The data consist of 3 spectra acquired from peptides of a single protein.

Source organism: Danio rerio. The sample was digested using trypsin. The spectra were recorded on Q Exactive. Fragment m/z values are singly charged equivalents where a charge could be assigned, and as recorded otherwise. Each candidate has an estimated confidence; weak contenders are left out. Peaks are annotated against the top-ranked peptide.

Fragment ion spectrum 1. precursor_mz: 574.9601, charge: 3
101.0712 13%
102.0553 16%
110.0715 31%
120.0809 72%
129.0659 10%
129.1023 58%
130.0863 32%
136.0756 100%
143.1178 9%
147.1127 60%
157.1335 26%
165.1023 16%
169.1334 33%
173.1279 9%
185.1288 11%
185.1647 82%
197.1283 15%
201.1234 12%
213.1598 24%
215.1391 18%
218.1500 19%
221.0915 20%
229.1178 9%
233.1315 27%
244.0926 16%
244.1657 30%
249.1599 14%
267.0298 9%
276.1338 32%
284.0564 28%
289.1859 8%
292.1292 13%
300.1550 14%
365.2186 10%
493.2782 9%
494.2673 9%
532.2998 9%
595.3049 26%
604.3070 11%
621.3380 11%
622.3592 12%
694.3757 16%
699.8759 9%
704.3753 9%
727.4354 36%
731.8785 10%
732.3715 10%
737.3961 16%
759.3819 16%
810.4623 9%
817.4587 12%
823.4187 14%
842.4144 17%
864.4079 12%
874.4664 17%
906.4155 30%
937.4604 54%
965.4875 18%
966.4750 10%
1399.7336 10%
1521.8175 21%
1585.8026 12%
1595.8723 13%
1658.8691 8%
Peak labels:
147.1127 → y1
218.1500 → y2
289.1859 → y3
493.2782 → y5
621.3380 → y6
817.4587 → y8
731.8785 → y13++
906.4155 → b7
129.1023 → y1-H2O
130.0863 → y1-NH3
201.1234 → y2-NH3
604.3070 → y6-NH3
699.8759 → y13-CH4SO++
197.1283 → b2-CH4SO
842.4144 → b7-CH4SO
233.1315 → a2
276.1338 → int(GFA)
101.0712 → Q immonium
120.0809 → F immonium
Best hit: M[Oxidation]LDM[Oxidation]RINPVQGFAAK
Match confidence: 99%
Alternatives: none found

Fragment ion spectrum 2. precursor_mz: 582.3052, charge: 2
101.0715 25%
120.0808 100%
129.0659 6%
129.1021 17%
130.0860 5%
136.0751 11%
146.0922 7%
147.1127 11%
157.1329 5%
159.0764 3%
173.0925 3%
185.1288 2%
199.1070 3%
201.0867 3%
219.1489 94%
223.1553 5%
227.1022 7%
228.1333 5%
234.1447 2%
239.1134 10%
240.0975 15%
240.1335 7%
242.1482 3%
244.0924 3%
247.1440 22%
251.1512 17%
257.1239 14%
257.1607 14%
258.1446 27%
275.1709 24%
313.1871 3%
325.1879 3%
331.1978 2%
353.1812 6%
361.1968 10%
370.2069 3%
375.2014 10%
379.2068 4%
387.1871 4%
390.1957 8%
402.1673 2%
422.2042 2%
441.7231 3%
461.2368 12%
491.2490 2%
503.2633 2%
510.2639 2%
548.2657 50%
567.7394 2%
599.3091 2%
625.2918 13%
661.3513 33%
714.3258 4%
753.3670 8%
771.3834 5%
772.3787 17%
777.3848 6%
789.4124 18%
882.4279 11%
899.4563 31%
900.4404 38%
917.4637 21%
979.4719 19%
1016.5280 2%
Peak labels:
147.1127 → y1
275.1709 → y2
390.1957 → y3
461.2368 → y4
548.2657 → y5
661.3513 → y6
789.4124 → y7
917.4637 → y8
1016.5280 → y9
247.1440 → b2
375.2014 → b3
503.2633 → b4
129.1021 → y1-H2O
130.0860 → y1-NH3
257.1607 → y2-H2O
258.1446 → y2-NH3
772.3787 → y7-NH3
899.4563 → y8-H2O
900.4404 → y8-NH3
599.3091 → b5-NH3
219.1489 → a2
159.0764 → int(SA)
228.1333 → int(VQ)
242.1482 → int(QL)
244.0924 → int(DQ)
257.1239 → int(QQ)
370.2069 → int(QQL)
387.1871 → int(LSAD)
101.0715 → Q immonium
120.0808 → F immonium
Best hit: FVQQLSADQK
Match confidence: 99%
Alternatives: none found

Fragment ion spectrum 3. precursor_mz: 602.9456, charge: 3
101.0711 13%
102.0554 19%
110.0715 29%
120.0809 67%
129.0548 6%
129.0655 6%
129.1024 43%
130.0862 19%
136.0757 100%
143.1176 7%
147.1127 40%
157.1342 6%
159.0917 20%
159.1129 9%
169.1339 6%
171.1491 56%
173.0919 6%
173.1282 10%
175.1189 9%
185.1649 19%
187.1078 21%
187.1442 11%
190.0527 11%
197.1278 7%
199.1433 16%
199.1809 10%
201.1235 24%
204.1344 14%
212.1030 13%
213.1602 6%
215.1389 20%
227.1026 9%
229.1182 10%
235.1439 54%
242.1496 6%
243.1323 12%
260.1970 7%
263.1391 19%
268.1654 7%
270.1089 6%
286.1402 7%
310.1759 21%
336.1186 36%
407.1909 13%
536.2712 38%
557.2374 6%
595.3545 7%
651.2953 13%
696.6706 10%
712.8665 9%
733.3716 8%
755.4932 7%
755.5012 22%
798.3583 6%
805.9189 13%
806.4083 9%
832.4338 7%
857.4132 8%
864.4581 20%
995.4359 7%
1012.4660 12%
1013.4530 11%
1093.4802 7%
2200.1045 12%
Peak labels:
147.1127 → y1
310.1759 → y2
536.2712 → y4
651.2953 → y5
798.3583 → y6
1013.4530 → y8
263.1391 → b2
129.1024 → y1-H2O
130.0862 → y1-NH3
1093.4802 → y9-NH3
235.1439 → a2
336.1186 → int(YGD)
102.0554 → E immonium
120.0809 → F immonium
136.0757 → Y immonium
Best hit: YVYGDVPNTFDPEYK
Match confidence: 99%
Alternatives: none found

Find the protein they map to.
Cytochrome c oxidase subunit 4 (cox4i1, Q6TNV0).

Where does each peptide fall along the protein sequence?
FVQQLSADQK (51-60), YVYGDVPNTFDPEYK (124-138), MLDMRINPVQGFAAK (145-159).

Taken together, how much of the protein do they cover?
Coverage 24% (40/169 residues).